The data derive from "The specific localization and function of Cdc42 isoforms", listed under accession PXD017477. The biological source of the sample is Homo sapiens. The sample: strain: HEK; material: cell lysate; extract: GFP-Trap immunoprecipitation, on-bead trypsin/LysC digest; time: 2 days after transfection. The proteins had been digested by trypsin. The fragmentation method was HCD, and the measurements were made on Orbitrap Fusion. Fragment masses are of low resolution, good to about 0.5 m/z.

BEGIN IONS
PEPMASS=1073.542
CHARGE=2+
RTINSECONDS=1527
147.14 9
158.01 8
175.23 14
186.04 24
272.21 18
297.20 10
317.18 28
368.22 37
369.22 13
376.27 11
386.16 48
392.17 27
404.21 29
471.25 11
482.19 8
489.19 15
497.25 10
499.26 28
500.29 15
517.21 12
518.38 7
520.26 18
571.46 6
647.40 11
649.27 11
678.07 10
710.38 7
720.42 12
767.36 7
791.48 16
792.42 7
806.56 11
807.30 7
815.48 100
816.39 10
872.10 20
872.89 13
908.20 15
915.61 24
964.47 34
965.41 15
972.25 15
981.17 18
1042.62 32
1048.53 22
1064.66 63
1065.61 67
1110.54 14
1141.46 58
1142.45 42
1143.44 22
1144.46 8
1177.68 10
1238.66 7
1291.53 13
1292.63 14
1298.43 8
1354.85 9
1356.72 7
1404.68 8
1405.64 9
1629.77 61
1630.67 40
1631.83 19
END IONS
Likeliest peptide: NAMSLPQLNEKEAAEKGTSK
Confidence: very strong, 99%
Mods: none
Calculated mass: 2145.0736 Da
Matched intensity: 54%
Cleavages seen: 15 of 19
From protein: Cdc42 effector protein 4 (CDC42EP4, Q9H3Q1)
Residues: 115-134
Protein's organism: Homo sapiens
Neutral mass: 2145.069 Da
Stretches of unproven order: N1-A2, K11-E12, G17-S19
Fragment annotation: y(1) (147.14), y(4) (392.17), y(5) (520.26), y(6) (649.27), y(7) (720.42), y(8) (791.48), y(10) (1048.53), y(11) (1177.68), y(12) (1291.53), y(13) (1404.68), y(14)^2+ (767.36), y(15) (1629.77), y(15)^2+ (815.48), y(16)^2+ (872.10), y(17)^2+ (915.61), y(18)^2+ (981.17), b(2) (186.04), b(4) (404.21), b(5) (517.21), y(15)-H2O^2+ (806.56), b(4)-H2O (386.16), b(5)-H2O (499.26), a(2) (158.01), a(5) (489.19), b(3) or y(3)-H2O (317.18), prec-H2O^2+ (1064.66), y(8) isotope (792.42), y(13) isotope (1405.64), y(15) isotope (1630.67)